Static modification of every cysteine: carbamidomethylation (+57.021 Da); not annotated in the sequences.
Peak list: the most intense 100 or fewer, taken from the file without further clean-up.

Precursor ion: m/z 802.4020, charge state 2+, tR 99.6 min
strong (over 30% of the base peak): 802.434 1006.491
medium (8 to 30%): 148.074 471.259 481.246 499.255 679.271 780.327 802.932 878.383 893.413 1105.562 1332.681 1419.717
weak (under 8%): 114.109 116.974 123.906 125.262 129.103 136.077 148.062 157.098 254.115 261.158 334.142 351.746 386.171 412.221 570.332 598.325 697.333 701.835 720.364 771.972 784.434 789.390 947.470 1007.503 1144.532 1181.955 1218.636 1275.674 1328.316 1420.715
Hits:
- SPSGGLVLLTCEENK	0.99
Modified residues: only the fixed ones
Formula: C67H114N18O25S
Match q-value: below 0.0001
Residues whose order the peaks leave open: S1-P2, C11-E13, N14-K15
Annotation:
m/z 129.103: y1-H2O
m/z 157.098: a2
m/z 254.115: b3-H2O
m/z 261.158: y2
m/z 386.171: b5
m/z 412.221: int(PSGGL)
m/z 471.259: a6
m/z 481.246: b6-H2O
m/z 499.255: b6
m/z 570.332: a7
m/z 598.325: b7
m/z 679.271: y5
m/z 780.327: y6
m/z 893.413: y7
m/z 1006.491: y8
m/z 1007.503: y8+i
m/z 1105.562: y9
m/z 1218.636: y10
m/z 1275.674: y11
m/z 1332.681: y12
m/z 1419.717: y13
m/z 1420.715: y13+i

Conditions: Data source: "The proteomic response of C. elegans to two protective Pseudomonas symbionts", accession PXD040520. Species of origin: Caenorhabditis elegans. The study asks how two protective Pseudomonas isolates from the natural C. elegans microbiota change the host proteome. Wild-type worms were raised on peptone-free medium plates with lawns of P. lurida MYb11, P. fluorescens MYb115 or the control E. coli OP50, and were harvested as young adults, with four biological replicates per diet. Sample conditions: material: whole body; genotype: wild type; treatment: Escherichia coli OP50 (control); time: 12 h post L4 (young adult); medium: peptone-free medium plates. Digest: trypsin. The fragmentation method was HCD, and the measurements were made on Orbitrap Fusion Lumos.